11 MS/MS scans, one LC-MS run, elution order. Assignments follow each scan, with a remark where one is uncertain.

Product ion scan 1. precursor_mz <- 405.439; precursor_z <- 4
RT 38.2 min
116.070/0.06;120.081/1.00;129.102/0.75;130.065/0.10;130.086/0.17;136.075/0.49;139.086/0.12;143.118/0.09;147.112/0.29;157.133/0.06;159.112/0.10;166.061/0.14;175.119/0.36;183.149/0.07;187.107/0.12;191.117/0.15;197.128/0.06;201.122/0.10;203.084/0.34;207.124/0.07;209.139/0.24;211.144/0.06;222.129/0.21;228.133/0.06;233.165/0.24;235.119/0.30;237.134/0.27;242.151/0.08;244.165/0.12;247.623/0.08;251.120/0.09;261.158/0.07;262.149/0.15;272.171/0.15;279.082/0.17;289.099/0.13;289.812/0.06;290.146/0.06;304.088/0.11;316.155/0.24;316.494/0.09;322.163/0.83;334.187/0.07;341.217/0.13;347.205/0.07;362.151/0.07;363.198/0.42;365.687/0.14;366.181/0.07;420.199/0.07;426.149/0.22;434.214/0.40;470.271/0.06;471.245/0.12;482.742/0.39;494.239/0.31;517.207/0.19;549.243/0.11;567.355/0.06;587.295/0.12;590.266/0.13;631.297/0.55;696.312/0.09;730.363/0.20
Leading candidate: M[Oxidation]MFIDPHVHMTSR via the M+1 peak (prob. 70%); else MM[Oxidation]FIDPHVHMTSR via the M+1 peak (prob. 25%)
Annotation under the best match: y1 at 175.119, y2 at 262.149, y3 at 363.198, y4 at 494.239, y4^2 at 247.623, y5 at 631.297, y5^2 at 316.155, y6 at 730.363, y6^2 at 365.687, y7^2 at 434.214, y7^3 at 289.812, y8^2 at 482.742, y8^3 at 322.163, b2 at 279.082, b3 at 426.149, b3-64 at 362.151, b5-64 at 590.266, int. PH-28 at 207.124, int. HV-28 at 209.139, int. FI-28 at 233.165, int. PH at 235.119, int. HV at 237.134, int. FI at 261.158, int. PHV at 334.187, int. PHVH at 471.245, immonium F at 120.081, y7^3 M+1 at 290.146

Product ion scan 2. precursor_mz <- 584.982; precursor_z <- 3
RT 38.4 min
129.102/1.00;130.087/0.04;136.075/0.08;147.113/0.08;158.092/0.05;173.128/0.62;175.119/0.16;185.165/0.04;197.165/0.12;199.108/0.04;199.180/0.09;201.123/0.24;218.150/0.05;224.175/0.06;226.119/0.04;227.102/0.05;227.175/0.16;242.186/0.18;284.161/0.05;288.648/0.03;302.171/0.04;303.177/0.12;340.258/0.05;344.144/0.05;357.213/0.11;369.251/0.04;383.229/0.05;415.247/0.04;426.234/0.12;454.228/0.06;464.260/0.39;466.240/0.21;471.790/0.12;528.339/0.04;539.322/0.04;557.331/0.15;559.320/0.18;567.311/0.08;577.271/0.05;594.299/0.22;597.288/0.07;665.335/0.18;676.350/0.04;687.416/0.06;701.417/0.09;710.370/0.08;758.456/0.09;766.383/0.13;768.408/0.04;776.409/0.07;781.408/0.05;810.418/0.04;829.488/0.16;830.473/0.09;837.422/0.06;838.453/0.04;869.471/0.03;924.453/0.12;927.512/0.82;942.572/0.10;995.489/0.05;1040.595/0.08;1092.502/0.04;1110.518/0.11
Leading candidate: SITVLKDASATAQYGAR via the M+1 peak (prob. 99%)
Theoretical neutral mass: 1750.9214 Da
Bond coverage: 13 of 16
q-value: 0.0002
Residues whose order the peaks leave open: S1-I2, L5-K6, G15-A16
Annotation: y1 at 175.119, y3 at 303.177, y4 at 466.240, y5 at 594.299, y6 at 665.335, y7 at 766.383, y8 at 837.422, y9 at 924.453, y10 at 995.489, y11 at 1110.518, y13^2 at 676.350, y15^2 at 776.409, b2 at 201.123, b3 at 302.171, y1-17 at 158.092, y5-17 at 577.271, y11-18 at 1092.502, b3-18 at 284.161, b4-18 at 383.229, a2 at 173.128, int. LKD at 357.213, immonium Y at 136.075

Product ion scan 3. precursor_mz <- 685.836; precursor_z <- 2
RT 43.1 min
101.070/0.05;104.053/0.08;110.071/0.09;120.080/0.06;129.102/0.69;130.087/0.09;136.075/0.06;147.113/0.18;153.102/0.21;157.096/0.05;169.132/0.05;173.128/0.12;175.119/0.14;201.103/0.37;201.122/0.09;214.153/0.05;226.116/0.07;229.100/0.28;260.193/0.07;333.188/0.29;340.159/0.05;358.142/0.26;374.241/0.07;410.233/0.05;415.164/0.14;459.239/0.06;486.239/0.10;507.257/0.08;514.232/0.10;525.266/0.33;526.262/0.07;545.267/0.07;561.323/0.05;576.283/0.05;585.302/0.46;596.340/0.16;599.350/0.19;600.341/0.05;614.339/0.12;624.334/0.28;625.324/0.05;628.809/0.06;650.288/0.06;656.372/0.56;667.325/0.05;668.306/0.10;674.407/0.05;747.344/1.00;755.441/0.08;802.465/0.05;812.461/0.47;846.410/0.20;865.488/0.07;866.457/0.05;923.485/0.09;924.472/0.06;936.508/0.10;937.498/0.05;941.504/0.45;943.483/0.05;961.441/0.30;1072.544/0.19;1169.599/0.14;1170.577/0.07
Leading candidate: SGGTMAAAQ[Deamidated]SFTIK (prob. 40%)
Annotation: y1 at 147.113, y2 at 260.193, y8 at 866.457, y9 at 937.498, y11 at 1169.599, y11^2 at 585.302, y1-18 at 129.102, y1-17 at 130.087, y10-17^2 at 526.262, y11-18^2 at 576.283, immonium M at 104.053, immonium F at 120.080

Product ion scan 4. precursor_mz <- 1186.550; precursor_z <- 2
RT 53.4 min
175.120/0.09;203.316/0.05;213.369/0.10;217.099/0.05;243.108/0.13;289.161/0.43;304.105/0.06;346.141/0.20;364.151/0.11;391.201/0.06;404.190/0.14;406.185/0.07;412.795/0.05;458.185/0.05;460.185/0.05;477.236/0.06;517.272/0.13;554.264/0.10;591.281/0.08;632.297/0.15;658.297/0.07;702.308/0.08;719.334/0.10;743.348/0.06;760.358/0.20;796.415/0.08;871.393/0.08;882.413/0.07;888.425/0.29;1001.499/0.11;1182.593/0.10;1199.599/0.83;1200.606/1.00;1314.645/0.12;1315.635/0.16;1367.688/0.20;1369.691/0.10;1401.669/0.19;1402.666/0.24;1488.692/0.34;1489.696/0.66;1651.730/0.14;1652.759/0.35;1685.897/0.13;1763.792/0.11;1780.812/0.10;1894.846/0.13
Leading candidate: FSELNQYSSDPTLQQDIDNR via the M+2 peak (prob. 98%)
Theoretical neutral mass: 2369.0771 Da
Bond coverage: 16 of 19
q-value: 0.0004
Residues whose order the peaks leave open: F1-E3, P11-T12
Annotation: y1 at 175.120, y2 at 289.161, y3 at 404.190, y4 at 517.272, y5 at 632.297, y6 at 760.358, y7 at 888.425, y8 at 1001.499, y10 at 1199.599, y11 at 1314.645, y12 at 1401.669, y13 at 1488.692, y14 at 1651.730, b3 at 364.151, b4 at 477.236, b5 at 591.281, b6 at 719.334, b7 at 882.413, y7-17 at 871.393, y10-17 at 1182.593, b2-18 at 217.099, b3-18 at 346.141, b6-17 at 702.308, int. NQ at 243.108, y10 M+1 at 1200.606, y12 M+1 at 1402.666, y13 M+1 at 1489.696

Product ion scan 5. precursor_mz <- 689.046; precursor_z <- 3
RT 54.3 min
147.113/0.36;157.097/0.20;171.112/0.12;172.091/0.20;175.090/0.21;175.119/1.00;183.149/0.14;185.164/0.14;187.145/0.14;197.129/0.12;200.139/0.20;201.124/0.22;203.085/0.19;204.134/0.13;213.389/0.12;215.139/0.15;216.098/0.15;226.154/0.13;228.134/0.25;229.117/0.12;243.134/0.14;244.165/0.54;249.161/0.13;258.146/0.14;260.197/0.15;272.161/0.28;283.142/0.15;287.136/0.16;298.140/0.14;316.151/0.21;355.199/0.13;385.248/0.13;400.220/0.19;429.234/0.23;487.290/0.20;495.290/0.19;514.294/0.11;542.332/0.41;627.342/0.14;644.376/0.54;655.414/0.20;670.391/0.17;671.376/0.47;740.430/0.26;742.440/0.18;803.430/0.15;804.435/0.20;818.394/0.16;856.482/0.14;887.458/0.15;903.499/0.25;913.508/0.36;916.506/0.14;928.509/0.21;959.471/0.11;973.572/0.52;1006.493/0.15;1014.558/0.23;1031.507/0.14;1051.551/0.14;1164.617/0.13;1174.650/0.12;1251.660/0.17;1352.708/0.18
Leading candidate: VNGKEVIYFTGNSLGLQPK via the M+1 peak (prob. 98%)
Theoretical neutral mass: 2063.1051 Da
Bond coverage: 11 of 18
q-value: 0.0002
Residues whose order the peaks leave open: V1-V6, G15-Q17
Annotation: y1 at 147.113, y2 at 244.165, y5 at 542.332, y6 at 655.414, y7 at 742.440, y8 at 856.482, y9 at 913.508, y10 at 1014.558, b6 at 627.342, b7 at 740.430, b8 at 903.499, y2-18 at 226.154, y3-17 at 355.199, int. SLG at 258.146

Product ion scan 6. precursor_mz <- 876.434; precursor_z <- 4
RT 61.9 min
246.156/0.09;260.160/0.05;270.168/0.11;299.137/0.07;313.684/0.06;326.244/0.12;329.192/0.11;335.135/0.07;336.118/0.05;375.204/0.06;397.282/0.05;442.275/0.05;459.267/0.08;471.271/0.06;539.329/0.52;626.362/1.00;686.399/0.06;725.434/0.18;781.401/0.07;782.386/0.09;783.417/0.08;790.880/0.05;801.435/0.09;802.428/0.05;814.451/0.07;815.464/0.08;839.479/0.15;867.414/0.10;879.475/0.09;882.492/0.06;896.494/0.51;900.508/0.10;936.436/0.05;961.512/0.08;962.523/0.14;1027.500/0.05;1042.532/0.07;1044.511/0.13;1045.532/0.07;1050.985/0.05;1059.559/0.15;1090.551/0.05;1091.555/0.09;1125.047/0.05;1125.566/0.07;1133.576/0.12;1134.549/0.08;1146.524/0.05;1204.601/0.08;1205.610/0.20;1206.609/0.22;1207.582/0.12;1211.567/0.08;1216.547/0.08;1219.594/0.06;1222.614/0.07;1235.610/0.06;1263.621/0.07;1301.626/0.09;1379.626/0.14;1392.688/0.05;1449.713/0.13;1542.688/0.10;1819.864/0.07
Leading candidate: ILVASTSEVYGDPLVHPQNEEYYGNVSPIGPR via the M+2 peak (prob. 85%); else ILVASTSEVYGDPLVHPQN[Deamidated]EEYYGNVSPIGPR via the M+1 peak (prob. 10%)
Theoretical neutral mass: 3499.7260 Da
Bond coverage: 16 of 31
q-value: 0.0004
Residues whose order the peaks leave open: I1-V3, S5-E8, G11-D12, P13-H16, P17-E21, G30-R32
Annotation under the best match: y3 at 329.192, y4 at 442.275, y5 at 539.329, y5^2 at 270.168, y6 at 626.362, y6^2 at 313.684, y7 at 725.434, y8 at 839.479, y9 at 896.494, y10 at 1059.559, y11 at 1222.614, y16 at 1819.864, y20^2 at 1133.576, y22^2 at 1219.594, b3 at 326.244, b4 at 397.282, b8 at 801.435, b9 at 900.508, b12 at 1235.610, y9-17 at 879.475, y10-17 at 1042.532, y11-18 at 1204.601, y11-17 at 1205.610, y20-17^2 at 1125.047, b8-18 at 783.417, b9-18 at 882.492, int. YGN at 335.135, int. YGD at 336.118, y11-17 M+1 at 1206.609

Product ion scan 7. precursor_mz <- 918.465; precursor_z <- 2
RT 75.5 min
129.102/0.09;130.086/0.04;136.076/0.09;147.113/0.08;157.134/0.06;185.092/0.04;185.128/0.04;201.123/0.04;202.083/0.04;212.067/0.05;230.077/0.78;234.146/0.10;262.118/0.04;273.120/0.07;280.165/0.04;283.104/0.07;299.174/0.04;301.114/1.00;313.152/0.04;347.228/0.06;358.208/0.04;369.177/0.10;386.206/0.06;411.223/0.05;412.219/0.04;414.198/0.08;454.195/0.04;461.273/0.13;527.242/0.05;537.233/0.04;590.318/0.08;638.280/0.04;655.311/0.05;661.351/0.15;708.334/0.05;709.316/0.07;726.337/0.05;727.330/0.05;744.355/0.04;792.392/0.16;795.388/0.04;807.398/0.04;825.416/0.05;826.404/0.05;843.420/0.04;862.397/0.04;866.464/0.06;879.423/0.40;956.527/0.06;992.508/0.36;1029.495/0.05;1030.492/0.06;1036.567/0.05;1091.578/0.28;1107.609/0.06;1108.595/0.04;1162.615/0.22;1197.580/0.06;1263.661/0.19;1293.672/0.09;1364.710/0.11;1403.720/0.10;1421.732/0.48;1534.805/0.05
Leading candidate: DNAIGTTAVLSMAENLSK via the M+1 peak (prob. 99%)
Theoretical neutral mass: 1833.9142 Da
Bond coverage: 16 of 17
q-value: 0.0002
Residues whose order the peaks leave open: D1-N2
Annotation: y1 at 147.113, y2 at 234.146, y3 at 347.228, y4 at 461.273, y5 at 590.318, y6 at 661.351, y7 at 792.392, y8 at 879.423, y9 at 992.508, y10 at 1091.578, y11 at 1162.615, y12 at 1263.661, y13 at 1364.710, y14 at 1421.732, y15 at 1534.805, b2 at 230.077, b3 at 301.114, b4 at 414.198, b8 at 744.355, b9 at 843.420, y1-18 at 129.102, y1-17 at 130.086, y8-17 at 862.397, y14-18 at 1403.720, b2-18 at 212.067, b3-18 at 283.104, b5-17 at 454.195, b7-18 at 655.311, b8-18 at 726.337, b8-17 at 727.330, b9-18 at 825.416, a2 at 202.083, a3 at 273.120, a4 at 386.206, int. AI-28 at 157.134, int. AI at 185.128, int. LS at 201.123

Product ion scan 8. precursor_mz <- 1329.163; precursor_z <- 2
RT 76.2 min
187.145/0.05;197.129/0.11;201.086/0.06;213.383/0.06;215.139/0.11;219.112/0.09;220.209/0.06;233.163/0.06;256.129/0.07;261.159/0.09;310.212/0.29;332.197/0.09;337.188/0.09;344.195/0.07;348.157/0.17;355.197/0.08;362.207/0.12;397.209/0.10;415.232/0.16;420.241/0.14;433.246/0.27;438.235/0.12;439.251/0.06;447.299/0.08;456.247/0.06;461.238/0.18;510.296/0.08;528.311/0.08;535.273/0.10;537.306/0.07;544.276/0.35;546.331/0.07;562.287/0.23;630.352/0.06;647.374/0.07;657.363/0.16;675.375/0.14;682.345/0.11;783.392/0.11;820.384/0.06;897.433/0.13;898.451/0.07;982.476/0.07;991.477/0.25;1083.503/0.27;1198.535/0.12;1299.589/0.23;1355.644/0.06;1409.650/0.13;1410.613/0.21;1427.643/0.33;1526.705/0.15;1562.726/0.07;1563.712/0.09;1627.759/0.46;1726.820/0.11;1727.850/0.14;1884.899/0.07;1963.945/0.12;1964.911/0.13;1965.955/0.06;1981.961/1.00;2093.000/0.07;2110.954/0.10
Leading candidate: ITLFAEPGTVTVQTDWNTFDTTAK via the M+1 peak (prob. 99%)
Theoretical neutral mass: 2655.3068 Da
Bond coverage: 16 of 23
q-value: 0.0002
Residues whose order the peaks leave open: I1-T2, L3-A5, G8-T9, T21-K24
Annotation: y4 at 420.241, y5 at 535.273, y6 at 682.345, y7 at 783.392, y8 at 897.433, y9 at 1083.503, y10 at 1198.535, y11 at 1299.589, y12 at 1427.643, y13 at 1526.705, y14 at 1627.759, y15 at 1726.820, y17 at 1884.899, y18 at 1981.961, y18^2 at 991.477, b2 at 215.139, b5 at 546.331, b6 at 675.375, y12-18 at 1409.650, y12-17 at 1410.613, y18-18 at 1963.945, y18-17 at 1964.911, y18-18^2 at 982.476, y19-18 at 2093.000, b2-18 at 197.129, b3-18 at 310.212, b5-18 at 528.311, b6-18 at 657.363, a2 at 187.145, a6 at 647.374, int. AE at 201.086, int. FA at 219.112, int. LF-28 at 233.163, int. PGT at 256.129, int. LF at 261.159, int. LFA at 332.197, int. TLF-18 at 344.195, int. FAE at 348.157, int. PGTV at 355.197, int. TLF at 362.207, int. TLFA at 433.246, int. PGTVT at 456.247, int. LFAE at 461.238

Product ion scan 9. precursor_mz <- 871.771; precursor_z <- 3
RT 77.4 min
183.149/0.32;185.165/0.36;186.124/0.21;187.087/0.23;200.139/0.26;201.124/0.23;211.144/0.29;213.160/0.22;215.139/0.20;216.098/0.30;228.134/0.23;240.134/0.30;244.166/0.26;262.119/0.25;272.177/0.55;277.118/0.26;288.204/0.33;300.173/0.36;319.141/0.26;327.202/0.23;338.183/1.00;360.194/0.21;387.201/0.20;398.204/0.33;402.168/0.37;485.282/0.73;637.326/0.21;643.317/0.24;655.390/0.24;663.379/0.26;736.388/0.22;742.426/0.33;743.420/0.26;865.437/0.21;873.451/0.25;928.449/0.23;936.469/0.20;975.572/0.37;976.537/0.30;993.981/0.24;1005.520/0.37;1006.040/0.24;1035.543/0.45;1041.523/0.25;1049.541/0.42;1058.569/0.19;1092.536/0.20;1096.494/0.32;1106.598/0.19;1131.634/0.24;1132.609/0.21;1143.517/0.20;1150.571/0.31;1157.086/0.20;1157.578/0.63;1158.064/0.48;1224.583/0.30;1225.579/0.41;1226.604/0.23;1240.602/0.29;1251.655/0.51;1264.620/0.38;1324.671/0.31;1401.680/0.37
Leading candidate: IWTNLDNLEIHNN[Deamidated]GLEVALDYR (prob. 90%)
Theoretical neutral mass: 2612.2871 Da
Bond coverage: 9 of 21
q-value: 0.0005
Residues whose order the peaks leave open: I1-W2, T3-I10, G14-L15, A18-D20, Y21-R22
Annotation: y2 at 338.183, y5 at 637.326, y6 at 736.388, y7 at 865.437, y9 at 1035.543, y10 at 1150.571, y11 at 1264.620, y12 at 1401.680, y20^2 at 1157.578, b2 at 300.173, y6-17^2 at 360.194, y18-17^2 at 1041.523, a2 at 272.177

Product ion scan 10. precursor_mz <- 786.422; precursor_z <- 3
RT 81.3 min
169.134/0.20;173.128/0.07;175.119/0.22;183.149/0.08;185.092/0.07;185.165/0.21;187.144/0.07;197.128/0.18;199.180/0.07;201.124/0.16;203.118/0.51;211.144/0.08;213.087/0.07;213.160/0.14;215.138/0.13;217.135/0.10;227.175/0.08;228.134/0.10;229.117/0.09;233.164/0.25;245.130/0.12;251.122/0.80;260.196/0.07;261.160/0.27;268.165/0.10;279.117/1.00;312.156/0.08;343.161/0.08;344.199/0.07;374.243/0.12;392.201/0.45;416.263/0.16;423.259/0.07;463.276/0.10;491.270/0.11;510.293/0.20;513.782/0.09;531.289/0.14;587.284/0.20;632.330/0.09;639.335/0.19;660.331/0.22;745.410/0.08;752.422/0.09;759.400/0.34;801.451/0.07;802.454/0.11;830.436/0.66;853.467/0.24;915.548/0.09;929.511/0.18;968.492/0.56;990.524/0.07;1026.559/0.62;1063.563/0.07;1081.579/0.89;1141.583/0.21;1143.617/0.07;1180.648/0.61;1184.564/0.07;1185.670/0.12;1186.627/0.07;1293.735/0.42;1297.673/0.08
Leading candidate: FILLDE[Methyl]PFAGVDPVAVEDIQR (prob. 75%); else FILLD[Methyl]EPFAGVDPVAVEDIQR (prob. 15%)
Annotation under the best match: y1 at 175.119, y3 at 416.263, y4 at 531.289, y5 at 660.331, y6 at 759.400, y7 at 830.436, y8 at 929.511, y9 at 1026.559, y9^2 at 513.782, y10 at 1141.583, y12 at 1297.673, b2 at 261.160, b3 at 374.243, b6 at 745.410, a2 at 233.164, int. AGV at 228.134, int. PVA at 268.165, int. VDP at 312.156, int. AGVD at 343.161, int. PFAGVD at 587.284

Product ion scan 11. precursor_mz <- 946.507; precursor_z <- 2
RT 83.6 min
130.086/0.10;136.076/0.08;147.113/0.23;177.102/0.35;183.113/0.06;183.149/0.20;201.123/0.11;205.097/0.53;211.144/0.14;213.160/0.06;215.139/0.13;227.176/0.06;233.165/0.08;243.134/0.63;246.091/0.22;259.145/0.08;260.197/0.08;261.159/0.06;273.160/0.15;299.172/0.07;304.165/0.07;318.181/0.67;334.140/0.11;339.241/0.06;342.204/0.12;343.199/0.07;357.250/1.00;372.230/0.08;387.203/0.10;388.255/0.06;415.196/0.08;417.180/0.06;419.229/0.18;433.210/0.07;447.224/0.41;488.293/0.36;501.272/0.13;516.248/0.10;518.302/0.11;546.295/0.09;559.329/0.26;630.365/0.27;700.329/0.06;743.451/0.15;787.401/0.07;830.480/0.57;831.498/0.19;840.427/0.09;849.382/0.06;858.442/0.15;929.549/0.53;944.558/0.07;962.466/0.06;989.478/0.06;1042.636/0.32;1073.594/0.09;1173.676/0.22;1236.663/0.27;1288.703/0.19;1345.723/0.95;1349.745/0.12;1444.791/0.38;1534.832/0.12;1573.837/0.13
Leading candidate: GFLEVGDMLVSLAAMPIK via the M+1 peak (prob. 99%)
Theoretical neutral mass: 1889.9995 Da
Bond coverage: 16 of 17
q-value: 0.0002
From protein: Pyruvate kinase (pyk, A0ABU7IQZ4)
Location: 445-462
Residues whose order the peaks leave open: G1-F2
Annotation: y1 at 147.113, y2 at 260.197, y3 at 357.250, y4 at 488.293, y5 at 559.329, y6 at 630.365, y7 at 743.451, y8 at 830.480, y9 at 929.549, y10 at 1042.636, y11 at 1173.676, y12 at 1288.703, y13 at 1345.723, y14 at 1444.791, y15 at 1573.837, b2 at 205.097, b3 at 318.181, b4 at 447.224, b5 at 546.295, b8 at 849.382, b9 at 962.466, y1-17 at 130.086, y3-18 at 339.241, b7-18 at 700.329, a2 at 177.102, a4 at 419.229, a5 at 518.302, int. SL-18 at 183.113, int. PI-28 at 183.149, int. SL at 201.123, int. PI at 211.144, int. LV at 213.160, int. LE-28 at 215.139, int. FL-28 at 233.165, int. LE at 243.134, int. FL at 261.159, int. LEV at 342.204, int. SLAA at 343.199, int. GDML at 417.180

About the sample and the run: Species of origin: Maribacter sp. MAR_2009_72. Sample conditions: strain: MAR_2009_72 (DSM 29384); material: cells; medium: HaHa_100V with 0.3 g/L casamino acids; treatment: galactose; dose: 2 g/L; time: harvest at OD600 0.25. Proteins were cut into peptides with trypsin. Spectra were recorded on Q Exactive HF using HCD fragmentation.